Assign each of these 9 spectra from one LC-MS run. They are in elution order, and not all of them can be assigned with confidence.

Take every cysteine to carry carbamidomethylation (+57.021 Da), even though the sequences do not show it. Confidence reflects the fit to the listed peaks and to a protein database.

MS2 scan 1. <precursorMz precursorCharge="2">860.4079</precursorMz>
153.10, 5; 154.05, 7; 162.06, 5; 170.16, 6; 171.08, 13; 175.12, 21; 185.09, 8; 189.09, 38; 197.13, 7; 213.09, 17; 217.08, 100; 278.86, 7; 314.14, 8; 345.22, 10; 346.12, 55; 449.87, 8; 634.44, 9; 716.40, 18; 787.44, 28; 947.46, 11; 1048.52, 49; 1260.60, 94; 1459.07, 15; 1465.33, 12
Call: SEEIPDTCAGNSIGLR with an M+1 precursor
Estimated confidence: confident, 99%
Matched peaks:
ion	m/z
y1	175.12
y3	345.22
y7	716.40
y8	787.44
y10	1048.52
y12	1260.60
b2	217.08
b3	346.12
a2	189.09
int. PD-CO	185.09
int. PD	213.09
int. PDT	314.14

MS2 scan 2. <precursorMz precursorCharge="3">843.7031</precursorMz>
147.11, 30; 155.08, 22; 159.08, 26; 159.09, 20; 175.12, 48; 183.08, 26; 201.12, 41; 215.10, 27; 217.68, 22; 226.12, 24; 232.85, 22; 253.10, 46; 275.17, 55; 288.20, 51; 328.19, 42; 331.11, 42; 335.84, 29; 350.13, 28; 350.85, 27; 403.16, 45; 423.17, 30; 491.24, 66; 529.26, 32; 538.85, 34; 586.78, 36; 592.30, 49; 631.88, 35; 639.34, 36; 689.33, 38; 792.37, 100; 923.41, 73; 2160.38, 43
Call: VDIAEESKADSAEEMMAETSEGAK with an M+1 precursor
Estimated confidence: fairly confident, 90%
Matched peaks:
ion	m/z
y1	147.11
y3	275.17
y5	491.24
y6	592.30
y8	792.37
y9	923.41
b2	215.10
b3	328.19
y2-NH3	201.12

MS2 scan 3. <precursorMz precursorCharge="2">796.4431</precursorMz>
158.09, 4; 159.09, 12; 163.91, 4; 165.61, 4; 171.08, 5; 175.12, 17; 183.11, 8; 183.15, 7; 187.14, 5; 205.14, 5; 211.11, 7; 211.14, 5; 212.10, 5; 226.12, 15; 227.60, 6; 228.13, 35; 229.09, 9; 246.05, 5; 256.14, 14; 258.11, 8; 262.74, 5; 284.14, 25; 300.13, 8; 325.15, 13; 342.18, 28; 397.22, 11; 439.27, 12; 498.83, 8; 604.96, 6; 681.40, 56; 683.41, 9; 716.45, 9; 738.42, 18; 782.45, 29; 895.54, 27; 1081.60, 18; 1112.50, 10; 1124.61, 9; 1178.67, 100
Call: LNNAPWLTPQPIAR with an M+1 precursor
Estimated confidence: confident, 99%
Matched peaks:
ion	m/z
y1	175.12
y6	681.40
y7	782.45
y8	895.54
y10	1178.67
b2	228.13
b3	342.18
y1-NH3	158.09
y4-NH3	439.27
b2-NH3	211.11
b3-NH3	325.15
int. PI-CO	183.15
int. PI	211.14
int. PQ	226.12
int. NN	229.09
int. PW-CO	256.14
int. PW	284.14
int. NNA	300.13
int. PWL	397.22
imm(W)	159.09

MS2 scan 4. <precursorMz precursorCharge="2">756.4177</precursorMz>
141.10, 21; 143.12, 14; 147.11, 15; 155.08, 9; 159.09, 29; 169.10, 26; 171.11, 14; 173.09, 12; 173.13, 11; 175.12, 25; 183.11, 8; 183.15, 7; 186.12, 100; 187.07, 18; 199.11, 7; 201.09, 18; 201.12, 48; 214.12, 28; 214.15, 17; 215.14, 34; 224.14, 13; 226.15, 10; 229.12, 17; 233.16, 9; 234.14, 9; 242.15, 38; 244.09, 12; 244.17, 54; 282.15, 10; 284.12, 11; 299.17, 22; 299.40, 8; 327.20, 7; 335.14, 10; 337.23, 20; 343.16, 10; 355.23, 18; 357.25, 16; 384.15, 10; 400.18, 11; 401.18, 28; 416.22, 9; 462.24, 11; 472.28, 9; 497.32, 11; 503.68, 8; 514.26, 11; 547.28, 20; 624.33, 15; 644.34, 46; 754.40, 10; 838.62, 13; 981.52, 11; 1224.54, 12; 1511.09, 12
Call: NVEGLQLWVDLPK with an M+1 precursor
Estimated confidence: confident, 99%
Matched peaks:
ion	m/z
y1	147.11
y2	244.17
y3	357.25
y4	472.28
b2	214.12
b3	343.16
b4	400.18
b7	754.40
y2-H2O	226.15
a2	186.12
int. GLQ	299.17
int. LQL	355.23
int. WVD	401.18
int. LWVD	514.26
imm(W)	159.09

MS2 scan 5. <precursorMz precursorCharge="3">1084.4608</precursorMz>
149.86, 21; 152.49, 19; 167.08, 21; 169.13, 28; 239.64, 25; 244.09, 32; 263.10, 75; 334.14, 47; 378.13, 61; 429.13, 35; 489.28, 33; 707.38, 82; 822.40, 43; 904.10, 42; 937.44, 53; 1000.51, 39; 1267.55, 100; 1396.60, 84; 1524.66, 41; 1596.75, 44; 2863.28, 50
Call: GAFDDLDDDFEGLEDAKEGSADDDFANISR with an M+2 precursor
Estimated confidence: tentative, 60%
Matched peaks:
ion	m/z
y4	489.28
y6	707.38
y7	822.40
y8	937.44
y12	1267.55
y13	1396.60
int. FD	263.10
int. AFD	334.14
int. FDD	378.13

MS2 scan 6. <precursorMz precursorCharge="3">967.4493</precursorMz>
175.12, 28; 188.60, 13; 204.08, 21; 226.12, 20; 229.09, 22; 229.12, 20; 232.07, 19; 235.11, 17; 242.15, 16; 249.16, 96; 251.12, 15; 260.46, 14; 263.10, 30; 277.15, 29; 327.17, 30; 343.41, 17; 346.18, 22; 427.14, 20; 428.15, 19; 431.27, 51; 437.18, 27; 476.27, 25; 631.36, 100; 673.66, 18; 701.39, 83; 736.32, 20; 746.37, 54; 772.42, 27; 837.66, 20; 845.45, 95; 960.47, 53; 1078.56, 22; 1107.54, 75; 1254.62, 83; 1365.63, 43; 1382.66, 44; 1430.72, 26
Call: YLCAGSVDFYNNLQFFDVDAEAGKR with an M+1 precursor
Estimated confidence: fairly confident, 85%
Matched peaks:
ion	m/z
y1	175.12
y4	431.27
y6	631.36
y7	746.37
y8	845.45
y9	960.47
y10	1107.54
y11	1254.62
y12	1382.66
b2	277.15
b3	437.18
y12-NH3	1365.63
a2	249.16
int. CA-CO	204.08
int. NN	229.09
int. CA	232.07
int. DF-CO	235.11
int. LQ	242.15
int. DF	263.10

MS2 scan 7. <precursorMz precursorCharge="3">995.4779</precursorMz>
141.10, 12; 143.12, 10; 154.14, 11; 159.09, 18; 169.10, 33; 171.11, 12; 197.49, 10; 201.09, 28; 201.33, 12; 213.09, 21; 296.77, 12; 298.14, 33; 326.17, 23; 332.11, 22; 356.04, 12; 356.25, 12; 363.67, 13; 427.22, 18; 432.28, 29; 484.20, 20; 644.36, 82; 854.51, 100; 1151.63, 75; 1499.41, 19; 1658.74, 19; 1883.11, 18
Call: GLSEDWIDESATAAEEQPAEPLPDLTAK with an M+1 precursor
Estimated confidence: tentative, 60%
Matched peaks:
ion	m/z
y4	432.28
y6	644.36
y8	854.51
y11	1151.63
b2	171.11
b5-H2O	484.20
a2	143.12
int. PA-CO	141.10
int. PA	169.10
int. AE	201.09
int. PD	213.09
int. PAE	298.14
int. LPD	326.17
int. SED	332.11
int. PDLT	427.22
imm(W)	159.09

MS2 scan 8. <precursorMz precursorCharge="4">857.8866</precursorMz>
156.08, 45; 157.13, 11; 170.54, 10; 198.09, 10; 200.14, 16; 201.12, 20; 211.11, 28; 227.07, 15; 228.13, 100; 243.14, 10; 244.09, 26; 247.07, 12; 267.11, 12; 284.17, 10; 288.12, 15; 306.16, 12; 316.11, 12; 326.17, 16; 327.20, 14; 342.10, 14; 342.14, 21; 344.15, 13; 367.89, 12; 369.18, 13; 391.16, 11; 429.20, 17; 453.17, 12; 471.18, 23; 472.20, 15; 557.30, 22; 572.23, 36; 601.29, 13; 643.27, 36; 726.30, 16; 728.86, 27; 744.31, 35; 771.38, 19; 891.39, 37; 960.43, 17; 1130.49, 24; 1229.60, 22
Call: VQVTEEGLKELDDLMDQDAYNEFTATEGEH with an M+2 precursor
Estimated confidence: fairly confident, 90%
Matched peaks:
ion	m/z
y1	156.08
y3	342.14
y4	471.18
y5	572.23
y6	643.27
y7	744.31
y8	891.39
b2	228.13
b3	327.20
b5	557.30
b13^2+	728.86
y2-H2O	267.11
y4-H2O	453.17
y7-H2O	726.30
b2-NH3	211.11
a2	200.14
int. VT	201.12
int. EL	243.14
int. DQ	244.09
int. MD	247.07
int. TEG	288.12
int. EEG	316.11
int. LDD	344.15
int. NEF	391.16

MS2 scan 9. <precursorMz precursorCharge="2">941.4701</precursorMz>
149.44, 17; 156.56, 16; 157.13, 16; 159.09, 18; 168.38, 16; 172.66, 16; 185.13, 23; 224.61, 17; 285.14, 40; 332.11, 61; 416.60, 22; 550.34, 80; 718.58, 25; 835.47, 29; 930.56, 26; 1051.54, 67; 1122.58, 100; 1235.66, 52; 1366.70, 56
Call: ALTDDMLATDVADYLVR
Estimated confidence: fairly confident, 90%
Matched peaks:
ion	m/z
y4	550.34
y7	835.47
y9	1051.54
y10	1122.58
y11	1235.66
y12	1366.70
b2	185.13
a2	157.13
int. TDD	332.11

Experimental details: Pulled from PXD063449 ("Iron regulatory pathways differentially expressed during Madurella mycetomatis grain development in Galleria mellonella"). Origin (species): Madurella mycetomatis. Mycelia grown 7 days in iron-deplete medium, ground in liquid nitrogen, SDS lysis, FASP tryptic digest; 250 ng peptides on Dionex RSLCnano with Q Exactive, 2 h 13 min gradient, Top15 DDA; Proteome Discoverer search. Enzymatic digestion was performed using trypsin. Instrument: Q Exactive; fragmentation: HCD.